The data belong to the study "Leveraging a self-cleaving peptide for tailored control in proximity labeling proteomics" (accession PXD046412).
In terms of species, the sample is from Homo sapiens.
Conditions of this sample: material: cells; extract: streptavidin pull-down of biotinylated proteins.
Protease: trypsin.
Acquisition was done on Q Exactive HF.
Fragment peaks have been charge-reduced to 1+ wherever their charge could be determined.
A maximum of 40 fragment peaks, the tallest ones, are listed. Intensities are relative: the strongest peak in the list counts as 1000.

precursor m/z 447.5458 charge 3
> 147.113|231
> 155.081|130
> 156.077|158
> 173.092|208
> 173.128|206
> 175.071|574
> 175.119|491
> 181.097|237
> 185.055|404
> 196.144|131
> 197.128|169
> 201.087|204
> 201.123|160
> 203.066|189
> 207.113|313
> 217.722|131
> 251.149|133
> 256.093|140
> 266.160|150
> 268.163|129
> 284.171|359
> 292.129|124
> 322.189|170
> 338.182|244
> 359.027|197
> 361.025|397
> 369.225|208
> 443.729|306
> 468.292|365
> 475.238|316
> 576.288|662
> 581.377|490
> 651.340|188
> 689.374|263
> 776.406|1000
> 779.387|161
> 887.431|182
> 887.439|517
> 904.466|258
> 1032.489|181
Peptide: DSAYQSITHYR (prob. 99%)
Mods: none
Molecular formula: C58H85N17O20
Precursor error: -0.1 ppm
Explained intensity: 53%
Bonds covered: 8 of 10
Protein's organism: Homo sapiens
Observed mass: 1339.616 Da
Assigned peaks:
> 147.113|231 "none"
> 155.081|130 "none"
> 156.077|158 "none"
> 173.092|208 "none"
> 173.128|206 "internal SI-CO"
> 175.071|574 "a2"
> 175.119|491 "y1"
> 181.097|237 "none"
> 185.055|404 "b2-H2O"
> 196.144|131 "none"
> 197.128|169 "none"
> 201.087|204 "none"
> 201.123|160 "internal SI"
> 203.066|189 "b2"
> 207.113|313 "none"
> 217.722|131 "none"
> 251.149|133 "none"
> 256.093|140 "b3-H2O"
> 266.160|150 "none"
> 268.163|129 "none"
> 284.171|359 "none"
> 292.129|124 "internal YQ"
> 322.189|170 "none"
> 338.182|244 "y2"
> 359.027|197 "none"
> 361.025|397 "none"
> 369.225|208 "none"
> 443.729|306 "y7-H2O 2+"
> 468.292|365 "none"
> 475.238|316 "y3"
> 576.288|662 "y4"
> 581.377|490 "none"
> 651.340|188 "none"
> 689.374|263 "y5"
> 776.406|1000 "y6"
> 779.387|161 "none"
> 887.431|182 "none"
> 887.439|517 "y7-NH3"
> 904.466|258 "y7"
> 1032.489|181 "none"